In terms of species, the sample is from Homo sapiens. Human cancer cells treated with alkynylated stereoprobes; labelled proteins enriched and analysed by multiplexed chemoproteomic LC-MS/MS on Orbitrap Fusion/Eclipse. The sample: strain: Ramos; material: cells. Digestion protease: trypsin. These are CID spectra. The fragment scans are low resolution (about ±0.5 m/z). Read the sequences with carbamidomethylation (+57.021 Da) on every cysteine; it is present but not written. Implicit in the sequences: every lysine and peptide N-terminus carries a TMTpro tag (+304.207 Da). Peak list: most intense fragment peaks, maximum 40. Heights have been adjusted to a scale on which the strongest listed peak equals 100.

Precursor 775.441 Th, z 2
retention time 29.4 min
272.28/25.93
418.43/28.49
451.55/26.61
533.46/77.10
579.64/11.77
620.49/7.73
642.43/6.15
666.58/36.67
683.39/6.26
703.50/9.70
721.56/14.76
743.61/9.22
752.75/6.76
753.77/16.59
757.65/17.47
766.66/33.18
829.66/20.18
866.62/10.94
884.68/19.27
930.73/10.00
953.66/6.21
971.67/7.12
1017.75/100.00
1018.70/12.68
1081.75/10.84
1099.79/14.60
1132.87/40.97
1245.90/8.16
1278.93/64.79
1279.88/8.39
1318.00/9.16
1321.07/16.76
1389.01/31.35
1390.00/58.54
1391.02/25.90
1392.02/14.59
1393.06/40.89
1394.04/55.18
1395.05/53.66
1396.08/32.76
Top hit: LDSTYSQK (99%)
Mods: only the fixed ones | Monoisotopic mass: 1548.8645 Da | Share of listed intensity explained: 50% | Bond coverage: 7 of 7 | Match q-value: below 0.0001 | From protein: Regulator of G-protein signaling 3 (RGS3, P49796) | Location: 861-868 | Taxon: Homo sapiens | Measured neutral mass: 1548.867 Da
Matched peaks: y1+ = 451.55, y2+ = 579.64, y3+ = 666.58, y4+ = 829.66, y5+ = 930.73, y6+ = 1017.75, y7+ = 1132.87, b1+ = 418.43, b2+ = 533.46, b3+ = 620.49, b4+ = 721.56, b5+ = 884.68, b6+ = 971.67, b7+ = 1099.79, b4-H2O+ = 703.50, b5-H2O+ = 866.62, b6-H2O+ = 953.66, b7-H2O+ = 1081.75, p-H2O++ = 766.66, y6+ iso1 = 1018.70